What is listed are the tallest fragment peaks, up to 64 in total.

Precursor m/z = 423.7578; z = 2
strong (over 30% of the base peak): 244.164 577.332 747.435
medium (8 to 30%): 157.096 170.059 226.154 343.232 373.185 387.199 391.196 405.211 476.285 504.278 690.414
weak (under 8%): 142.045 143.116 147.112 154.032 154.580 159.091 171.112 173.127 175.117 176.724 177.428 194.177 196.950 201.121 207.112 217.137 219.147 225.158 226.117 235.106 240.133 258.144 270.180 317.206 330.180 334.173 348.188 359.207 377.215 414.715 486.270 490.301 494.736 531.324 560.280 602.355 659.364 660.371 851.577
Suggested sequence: VGISFVPK - 0.99
Error: -0.0 ppm; Intensity explained: 81%; Cleavages seen: 7 of 7; Cleavage: one end was not made by the enzyme; Order not fixed by the main ion series: none
Peak identities:
147.112	y(1)+
244.164	y(2)+
343.232	y(3)+
490.301	y(4)+
577.332	y(5)+
690.414	y(6)+
747.435	y(7)+
157.096	b(2)+
270.180	b(3)+
504.278	b(5)+
226.154	y(2)-H2O+
486.270	b(5)-H2O+
476.285	a(5)+
143.116	internal-GI-CO
171.112	internal-GI
173.127	internal-IS-CO
201.121	internal-IS
207.112	internal-SF-CO
235.106	internal-SF
240.133	internal-GIS-H2O
258.144	internal-GIS
330.180	internal-ISF-H2O
334.173	internal-SFV
348.188	internal-ISF
405.211	internal-GISF

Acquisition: The sample analysed here came from Homo sapiens. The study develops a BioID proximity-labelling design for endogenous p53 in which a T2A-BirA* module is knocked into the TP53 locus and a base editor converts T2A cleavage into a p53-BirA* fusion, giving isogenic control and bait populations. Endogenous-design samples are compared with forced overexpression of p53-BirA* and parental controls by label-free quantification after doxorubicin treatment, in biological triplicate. Recorded for this sample: strain: HCT116; material: cells; treatment: doxorubicin and biotin; dose: doxorubicin 1 µM; biotin 50 µM; time: 24 h; medium: McCoy's 5A with dialyzed FBS; extract: streptavidin enrichment of biotinylated proteins. Enzymatic digestion was performed using trypsin. Tandem mass spectra were obtained on Q Exactive. Charge deconvolution was applied to those fragments whose charge was readable.